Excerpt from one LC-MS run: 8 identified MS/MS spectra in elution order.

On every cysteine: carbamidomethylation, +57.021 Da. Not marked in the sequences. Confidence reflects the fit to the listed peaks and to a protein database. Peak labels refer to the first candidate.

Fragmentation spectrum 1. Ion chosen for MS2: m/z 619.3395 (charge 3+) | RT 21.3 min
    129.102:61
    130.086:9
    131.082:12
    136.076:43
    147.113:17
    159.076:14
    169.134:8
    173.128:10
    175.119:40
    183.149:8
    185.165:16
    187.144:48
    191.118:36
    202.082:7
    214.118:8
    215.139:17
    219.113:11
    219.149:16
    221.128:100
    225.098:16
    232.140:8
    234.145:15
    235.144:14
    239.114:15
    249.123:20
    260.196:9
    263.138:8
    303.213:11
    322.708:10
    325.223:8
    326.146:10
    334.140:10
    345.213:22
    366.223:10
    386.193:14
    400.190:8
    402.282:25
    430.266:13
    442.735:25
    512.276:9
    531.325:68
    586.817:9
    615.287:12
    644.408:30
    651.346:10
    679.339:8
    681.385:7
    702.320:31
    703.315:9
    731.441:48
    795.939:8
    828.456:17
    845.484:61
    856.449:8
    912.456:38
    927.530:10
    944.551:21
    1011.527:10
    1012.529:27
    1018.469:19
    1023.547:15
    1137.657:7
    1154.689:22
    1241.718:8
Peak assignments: y1 +R = 175.119; y2 +K = 303.213; y3 +V = 402.282; y4 +E = 531.325; y5 +I = 644.408; y5²⁺ = 322.708; y6 +S = 731.441; y6²⁺ = 366.223; y7 +N = 845.484; y8 +V = 944.551; y10 +PI = 1154.689; y11 +S = 1241.718; b2 +TF = 249.123; b5 +QTH = 615.287; b6 +S = 702.320; b7²⁺ +P = 400.190; b8 +I = 912.456; b9 +V = 1011.527; y7-NH3 = 828.456; y8-NH3 = 927.530; y10-NH3 = 1137.657; y12-NH3²⁺ = 681.385; y14-NH3²⁺ = 795.939; a2 = 221.128; internal-NS = 202.082; internal-VN = 214.118; internal-HS = 225.098; internal-TH = 239.114; internal-THS = 326.146
Candidate: TFQTHSPIVNSIEVKR, 0.99

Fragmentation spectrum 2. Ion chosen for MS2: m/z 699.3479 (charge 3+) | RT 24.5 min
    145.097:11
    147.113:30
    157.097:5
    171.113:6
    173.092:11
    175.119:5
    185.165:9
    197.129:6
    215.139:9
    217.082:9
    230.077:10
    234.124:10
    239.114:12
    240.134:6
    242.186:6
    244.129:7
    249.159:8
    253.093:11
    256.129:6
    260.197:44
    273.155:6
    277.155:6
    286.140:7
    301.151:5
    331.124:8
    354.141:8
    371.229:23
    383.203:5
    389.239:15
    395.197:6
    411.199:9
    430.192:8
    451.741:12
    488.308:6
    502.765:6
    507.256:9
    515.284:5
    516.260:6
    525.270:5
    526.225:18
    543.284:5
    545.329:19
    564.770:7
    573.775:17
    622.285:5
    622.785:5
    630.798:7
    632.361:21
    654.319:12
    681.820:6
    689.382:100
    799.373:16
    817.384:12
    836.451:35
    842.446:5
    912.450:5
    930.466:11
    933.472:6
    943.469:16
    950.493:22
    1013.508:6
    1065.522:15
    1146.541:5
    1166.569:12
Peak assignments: y1 +K = 147.113; y2 +L = 260.197; y3 +E = 389.239; y4 +V = 488.308; y5 +G = 545.329; y6 +S = 632.361; y7 +G = 689.382; y8 +F = 836.451; y9 +N = 950.493; y10 +D = 1065.522; y11 +T = 1166.569; b2 +AT = 173.092; b4 +TH = 411.199; b5 +D = 526.225; b6 +K = 654.319; b7 +Y = 817.384; b8 +L = 930.466; b9²⁺ +T = 516.260; b10 +D = 1146.541; b10²⁺ = 573.775; b11²⁺ +N = 630.798; y2-H2O = 242.186; y3-H2O = 371.229; y9-NH3 = 933.472; b3-H2O = 256.129; b7-H2O = 799.373; b8-H2O = 912.450; b9-H2O = 1013.508; b9-H2O²⁺ = 507.256; b10-H2O²⁺ = 564.770; b11-NH3²⁺ = 622.285; a2 = 145.097; a4 = 383.203; internal-GV = 157.097; internal-LT-H2O = 197.129; internal-LT = 215.139; internal-TD = 217.082; internal-DN = 230.077; internal-TH = 239.114; internal-DK = 244.129; internal-YL-CO = 249.159; internal-HD = 253.093; internal-YL = 277.155; internal-GVE = 286.140; internal-GSGV = 301.151; internal-TDN = 331.124; internal-THD = 354.141; b11-NH3²⁺ isotope = 622.785
Candidate: ATTHDKYLTDNFGSGVELK, 0.99

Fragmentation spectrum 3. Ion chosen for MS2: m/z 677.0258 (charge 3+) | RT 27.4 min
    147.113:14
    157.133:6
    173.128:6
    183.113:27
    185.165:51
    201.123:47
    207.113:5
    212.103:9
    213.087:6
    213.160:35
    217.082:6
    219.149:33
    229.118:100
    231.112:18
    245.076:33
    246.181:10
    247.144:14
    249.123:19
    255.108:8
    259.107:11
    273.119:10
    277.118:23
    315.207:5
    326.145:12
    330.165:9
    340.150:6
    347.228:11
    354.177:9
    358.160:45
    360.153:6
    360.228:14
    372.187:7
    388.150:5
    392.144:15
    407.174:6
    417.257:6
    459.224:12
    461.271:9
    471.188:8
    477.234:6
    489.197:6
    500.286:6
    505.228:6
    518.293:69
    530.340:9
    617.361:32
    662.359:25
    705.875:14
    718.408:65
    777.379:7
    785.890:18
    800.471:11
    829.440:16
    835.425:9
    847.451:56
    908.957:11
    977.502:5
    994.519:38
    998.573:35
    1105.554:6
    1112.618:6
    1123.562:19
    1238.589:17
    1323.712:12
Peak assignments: y1 +K = 147.113; y3 +NR = 417.257; y4 +I = 530.340; y5²⁺ +V = 315.207; y7 +GN = 800.471; y9 +PT = 998.573; y10 +N = 1112.618; y12 +PN = 1323.712; y12²⁺ = 662.359; y13²⁺ +S = 705.875; y14²⁺ +C = 785.890; y15²⁺ +V = 835.425; y16²⁺ +F = 908.957; b2 +LV = 213.160; b3 +F = 360.228; y14-NH3²⁺ = 777.379; a2 = 185.165; internal-TGN-H2O = 255.108; internal-TGN = 273.119; internal-PNN = 326.145; internal-TGNV = 372.187; internal-FVC = 407.174
Candidate: LVFVCSPNNPTGNVINRK, 0.99

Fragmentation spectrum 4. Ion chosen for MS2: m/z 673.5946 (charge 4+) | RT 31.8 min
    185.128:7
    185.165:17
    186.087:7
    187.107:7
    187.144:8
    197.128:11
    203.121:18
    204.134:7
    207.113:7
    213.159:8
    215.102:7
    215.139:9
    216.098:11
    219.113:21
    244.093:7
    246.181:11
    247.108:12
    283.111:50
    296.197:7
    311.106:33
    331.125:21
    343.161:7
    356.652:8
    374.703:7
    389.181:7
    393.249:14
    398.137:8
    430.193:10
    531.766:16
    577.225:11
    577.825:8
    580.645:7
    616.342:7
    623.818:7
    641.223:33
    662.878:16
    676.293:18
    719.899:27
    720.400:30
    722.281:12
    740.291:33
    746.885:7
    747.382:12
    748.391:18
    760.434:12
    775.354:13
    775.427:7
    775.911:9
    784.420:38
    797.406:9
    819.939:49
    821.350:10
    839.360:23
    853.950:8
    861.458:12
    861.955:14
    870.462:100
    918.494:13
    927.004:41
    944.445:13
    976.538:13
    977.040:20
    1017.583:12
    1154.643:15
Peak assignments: y2 +VK = 246.181; y3 +F = 393.249; y3²⁺ = 197.128; y7 = 760.434; y9 +TR = 1017.583; y10 +H = 1154.643; y10²⁺ = 577.825; y12²⁺ +GL = 662.878; y13²⁺ +N = 719.899; y14²⁺ +E = 784.420; y15²⁺ +A = 819.939; y16²⁺ +T = 870.462; y16³⁺ = 580.645; y17²⁺ +I = 927.004; y18²⁺ +V = 976.538; b2 +M[Oxidation]Y = 311.106; b3 +S = 398.137; b5 +QD = 641.223; b6 +V = 740.291; b7 +V = 839.360; y14-NH3²⁺ = 775.911; y16-H2O²⁺ = 861.458; y16-NH3²⁺ = 861.955; y17-NH3²⁺ = 918.494; b2-CH4SO = 247.108; b5-CH4SO = 577.225; b6-CH4SO = 676.293; b6-H2O = 722.281; b7-H2O = 821.350; a2 = 283.111; internal-VI-CO = 185.165; internal-DV-CO = 187.107; internal-IT-CO = 187.144; internal-VI = 213.159; internal-DV = 215.102; internal-IT = 215.139; internal-SQ = 216.098; internal-QD = 244.093; internal-SQD = 331.125; internal-QDV = 343.161; internal-SQDV = 430.193; y13²⁺ isotope = 720.400; y18²⁺ isotope = 977.040
Candidate: M[Oxidation]YSQDVVITAENGLHTRPAAQFVK, 0.99

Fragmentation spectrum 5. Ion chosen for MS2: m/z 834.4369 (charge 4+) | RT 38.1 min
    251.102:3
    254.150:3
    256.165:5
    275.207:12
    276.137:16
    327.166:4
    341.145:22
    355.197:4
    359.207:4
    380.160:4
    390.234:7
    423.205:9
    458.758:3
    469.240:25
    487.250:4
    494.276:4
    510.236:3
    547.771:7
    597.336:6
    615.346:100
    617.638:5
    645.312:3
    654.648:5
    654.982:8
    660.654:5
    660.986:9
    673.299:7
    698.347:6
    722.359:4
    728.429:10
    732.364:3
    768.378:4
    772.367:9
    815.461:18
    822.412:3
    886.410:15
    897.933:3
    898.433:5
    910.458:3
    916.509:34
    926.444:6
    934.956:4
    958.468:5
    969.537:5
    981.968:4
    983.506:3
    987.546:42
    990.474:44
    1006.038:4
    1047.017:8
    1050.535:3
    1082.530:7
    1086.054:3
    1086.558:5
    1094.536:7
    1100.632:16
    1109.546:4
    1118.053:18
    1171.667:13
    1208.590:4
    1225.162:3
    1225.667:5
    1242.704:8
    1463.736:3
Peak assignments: y2 +KK = 275.207; y3 +D = 390.234; y5 +PQ = 615.346; y6 +I = 728.429; y7 +S = 815.461; y8 +T = 916.509; y8²⁺ = 458.758; y9 +A = 987.546; y9²⁺ = 494.276; y10 +I = 1100.632; y11 +A = 1171.667; y12 +A = 1242.704; y23²⁺ = 1225.162; b2 +M[Oxidation]K = 276.137; b3 +F = 423.205; b4 +S = 510.236; b5 +Y = 673.299; b6 +V = 772.367; b7 +N = 886.410; b15²⁺ = 897.933; b16²⁺ +G = 926.444; b17²⁺ +Q = 990.474; b17³⁺ = 660.654; b18²⁺ +I = 1047.017; b18³⁺ = 698.347; b19²⁺ +A = 1082.530; b20²⁺ +A = 1118.053; y5-H2O = 597.336; y9-H2O = 969.537; y12-NH3 = 1225.667; b3-CH4SO = 359.207; b7-CH4SO = 822.412; b17-NH3²⁺ = 981.968; b20-NH3²⁺ = 1109.546; internal-SY = 251.102; internal-IAA = 256.165; internal-PTQ = 327.166; internal-PQD = 341.145; internal-PQDK = 469.240; b17³⁺ isotope = 660.986; b15²⁺ isotope = 898.433
Candidate: M[Oxidation]KFSYVNPTQIHFGQGQIAAIATSIPQDKK, 0.99

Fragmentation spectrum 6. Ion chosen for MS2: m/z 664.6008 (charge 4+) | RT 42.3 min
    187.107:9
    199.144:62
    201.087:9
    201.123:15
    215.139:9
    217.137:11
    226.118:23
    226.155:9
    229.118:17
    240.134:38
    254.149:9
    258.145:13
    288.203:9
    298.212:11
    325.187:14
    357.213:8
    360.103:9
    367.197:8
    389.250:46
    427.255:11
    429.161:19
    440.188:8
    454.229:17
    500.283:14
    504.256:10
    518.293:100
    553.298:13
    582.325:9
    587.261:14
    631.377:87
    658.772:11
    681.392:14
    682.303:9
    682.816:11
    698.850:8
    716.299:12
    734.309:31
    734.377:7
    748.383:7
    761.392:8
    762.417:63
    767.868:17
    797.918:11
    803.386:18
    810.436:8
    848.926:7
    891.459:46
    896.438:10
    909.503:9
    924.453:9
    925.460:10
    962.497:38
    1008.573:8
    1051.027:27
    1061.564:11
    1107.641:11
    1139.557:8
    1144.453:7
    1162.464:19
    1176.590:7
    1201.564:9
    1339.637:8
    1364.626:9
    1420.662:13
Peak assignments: y2 +LR = 288.203; y3 +T = 389.250; y4 +E = 518.293; y5 +L = 631.377; y6 +M = 762.417; y7 +E = 891.459; y8 +A = 962.497; y9 +V = 1061.564; y10 +D = 1176.590; y12 +DE = 1420.662; y18²⁺ = 1051.027; b2 +VV = 199.144; b3 +V = 298.212; b4 +E = 427.255; b9 = 1008.573; b10 +V = 1107.641; b14²⁺ = 797.918; y4-H2O = 500.283; internal-AE = 201.087; internal-VE-CO = 201.123; internal-TL = 215.139; internal-PQ = 226.118; internal-KP = 226.155; internal-VE = 229.118; internal-EK-H2O = 240.134; internal-EK = 258.145; internal-PQV = 325.187; internal-VEK = 357.213; internal-DED = 360.103; internal-PQVE = 454.229; internal-PQVEV = 553.298; internal-PQVEVK = 681.392
Candidate: VVVEKPQVEVKDEDVAEMLETLR, 0.99

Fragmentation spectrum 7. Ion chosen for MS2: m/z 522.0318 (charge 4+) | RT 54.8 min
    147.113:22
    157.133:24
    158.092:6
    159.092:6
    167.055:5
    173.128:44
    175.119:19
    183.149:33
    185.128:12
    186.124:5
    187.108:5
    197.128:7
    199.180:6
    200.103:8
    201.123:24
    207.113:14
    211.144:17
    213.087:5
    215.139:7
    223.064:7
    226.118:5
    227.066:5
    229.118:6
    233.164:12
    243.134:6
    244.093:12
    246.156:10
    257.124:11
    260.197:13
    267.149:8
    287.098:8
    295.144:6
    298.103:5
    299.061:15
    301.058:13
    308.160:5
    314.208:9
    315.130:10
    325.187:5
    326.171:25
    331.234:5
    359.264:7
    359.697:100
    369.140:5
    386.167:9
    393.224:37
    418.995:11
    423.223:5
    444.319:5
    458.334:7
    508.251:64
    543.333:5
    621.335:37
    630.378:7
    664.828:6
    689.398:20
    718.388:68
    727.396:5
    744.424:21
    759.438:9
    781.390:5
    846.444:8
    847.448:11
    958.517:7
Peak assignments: y1 +K = 147.113; y2 +I = 260.197; y3 +V = 359.264; y4 +V = 458.334; y6 +GD = 630.378; y7 +N = 744.424; y9 +DV = 958.517; b2 +SI = 201.123; b3 +L = 314.208; y7-NH3 = 727.396; a2 = 173.128
Candidate: SILAATEELAQDVNGDVVIK, 0.90

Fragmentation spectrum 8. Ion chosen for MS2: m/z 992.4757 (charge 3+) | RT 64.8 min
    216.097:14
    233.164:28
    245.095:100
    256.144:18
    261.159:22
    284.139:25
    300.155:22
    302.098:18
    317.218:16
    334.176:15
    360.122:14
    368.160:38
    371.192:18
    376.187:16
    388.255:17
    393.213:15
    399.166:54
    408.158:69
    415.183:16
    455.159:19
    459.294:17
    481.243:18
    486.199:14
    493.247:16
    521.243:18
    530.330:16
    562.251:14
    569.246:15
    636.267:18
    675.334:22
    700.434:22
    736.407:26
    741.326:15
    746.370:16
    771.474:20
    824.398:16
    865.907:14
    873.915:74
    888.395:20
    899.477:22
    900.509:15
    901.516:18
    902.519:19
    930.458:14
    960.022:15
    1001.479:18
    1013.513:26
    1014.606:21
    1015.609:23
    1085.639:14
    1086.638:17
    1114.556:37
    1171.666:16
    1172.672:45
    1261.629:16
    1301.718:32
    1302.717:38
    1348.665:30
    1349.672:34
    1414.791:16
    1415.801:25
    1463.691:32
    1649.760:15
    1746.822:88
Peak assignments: y6 = 736.407; y7 +Y = 899.477; y8 +N = 1013.513; y9 +T = 1114.556; y10 +F = 1261.629; y11 +S = 1348.665; y12 +D = 1463.691; y13 +W = 1649.760; y14 +P = 1746.822; y14²⁺ = 873.915; y15²⁺ +I = 930.458; b5 = 636.267; internal-YLG = 334.176; internal-DPM[Oxidation] = 360.122; internal-GYF = 368.160; internal-PWD = 399.166; internal-PM[Oxidation]Y = 408.158; internal-LGYF = 481.243; internal-PWDS = 486.199; internal-PM[Oxidation]YL = 521.243; internal-PM[Oxidation]YLGY = 741.326; y11 isotope = 1349.672
Candidate: IDPM[Oxidation]YLGYFIPWDSFTNYNFATKR, 0.90
Likely interfering peptide: ISGYM[Oxidation]LESALEAGLAAAGLK/2 at m/z 991.02, with y3 = 317.218; y4 = 388.255; y5 = 459.294; y6 = 530.330; y8 = 700.434; y9 = 771.474; y10 = 900.509; y13 = 1171.666

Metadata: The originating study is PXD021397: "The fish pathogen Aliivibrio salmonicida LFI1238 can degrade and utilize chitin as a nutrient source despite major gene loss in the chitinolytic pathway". The specimen is from Aliivibrio salmonicida LFI1238. Digestion: trypsin. Instrument used: Q Exactive. Fragmentation used: HCD.